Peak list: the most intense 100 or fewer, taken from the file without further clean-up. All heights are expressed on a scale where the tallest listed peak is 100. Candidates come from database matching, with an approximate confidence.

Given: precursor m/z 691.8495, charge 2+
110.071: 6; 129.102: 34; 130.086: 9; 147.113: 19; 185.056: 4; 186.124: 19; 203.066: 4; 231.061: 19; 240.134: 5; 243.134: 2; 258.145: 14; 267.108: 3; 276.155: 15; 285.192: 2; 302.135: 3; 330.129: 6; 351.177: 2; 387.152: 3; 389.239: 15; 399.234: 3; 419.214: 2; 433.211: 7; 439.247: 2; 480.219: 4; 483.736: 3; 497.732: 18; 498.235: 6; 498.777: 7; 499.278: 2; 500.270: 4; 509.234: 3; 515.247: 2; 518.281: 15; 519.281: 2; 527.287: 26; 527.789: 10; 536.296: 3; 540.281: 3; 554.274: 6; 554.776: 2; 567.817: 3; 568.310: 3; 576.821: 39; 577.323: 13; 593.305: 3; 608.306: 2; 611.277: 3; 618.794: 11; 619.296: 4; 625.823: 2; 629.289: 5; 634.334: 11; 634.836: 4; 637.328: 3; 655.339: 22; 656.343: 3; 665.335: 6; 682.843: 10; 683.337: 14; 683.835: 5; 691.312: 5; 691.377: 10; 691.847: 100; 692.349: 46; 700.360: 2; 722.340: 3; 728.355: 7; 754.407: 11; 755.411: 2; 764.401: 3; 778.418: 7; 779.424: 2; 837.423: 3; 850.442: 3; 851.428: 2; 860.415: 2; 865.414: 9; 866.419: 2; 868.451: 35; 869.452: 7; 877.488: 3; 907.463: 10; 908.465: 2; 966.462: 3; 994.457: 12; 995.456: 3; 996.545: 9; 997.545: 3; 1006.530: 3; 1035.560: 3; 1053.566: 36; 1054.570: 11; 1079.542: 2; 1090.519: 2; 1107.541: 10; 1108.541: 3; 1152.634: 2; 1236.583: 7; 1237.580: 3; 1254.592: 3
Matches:
#1 DDVGKNVHELEK 0.99
Modifications: none; Chemical formula: C58H95N17O22; Share of listed intensity explained: 90%; Cleavages seen: 11 of 11; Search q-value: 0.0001
Matched peaks:
mz,ion
147.113,y1
276.155,y2
389.239,y3
518.281,y4
655.339,y5
754.407,y6
868.451,y7
996.545,y8
498.777,y8^2
1053.566,y9
527.287,y9^2
1152.634,y10
576.821,y10^2
634.334,y11^2
231.061,b2
330.129,b3
387.152,b4
515.247,b5
629.289,b6
728.355,b7
865.414,b8
433.211,b8^2
994.457,b9
497.732,b9^2
1107.541,b10
554.274,b10^2
1236.583,b11
618.794,b11^2
129.102,y1-H2O
130.086,y1-NH3
258.145,y2-H2O
500.270,y4-H2O
637.328,y5-H2O
850.442,y7-H2O
851.428,y7-NH3
1035.560,y9-H2O
567.817,y10-H2O^2
568.310,y10-NH3^2
625.823,y11-NH3^2
611.277,b6-H2O
1090.519,b10-NH3
203.066,a2
302.135,a3
700.360,a7
837.423,a8
966.462,a9
1079.542,a10
682.843,p-H2O^2
683.337,p-NH3^2
691.847,p^2
186.124,GK internal
243.134,EL internal
267.108,HE internal
285.192,VGK internal
351.177,NVH internal
399.234,VGKN internal
480.219,NVHE internal
509.234,HELE internal
110.071,immonium H
498.235,b9^2 isotope
499.278,y8^2 isotope
519.281,y4 isotope
527.789,y9^2 isotope
554.776,b10^2 isotope
577.323,y10^2 isotope
619.296,b11^2 isotope
634.836,y11^2 isotope
656.343,y5 isotope
683.835,p-NH3^2 isotope
692.349,p^2 isotope
755.411,y6 isotope
866.419,b8 isotope
869.452,y7 isotope
995.456,b9 isotope
997.545,y8 isotope
1054.570,y9 isotope
1108.541,b10 isotope
1237.580,b11 isotope

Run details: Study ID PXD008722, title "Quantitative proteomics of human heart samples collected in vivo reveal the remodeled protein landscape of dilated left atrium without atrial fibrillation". The sample was taken from Homo sapiens. Conditions of this sample: material: right atrium biopsy; clinical group: mitral valve regurgitation; fraction: 6. Enzyme used for proteolysis: trypsin. Instrument = Q Exactive; fragmentation = HCD.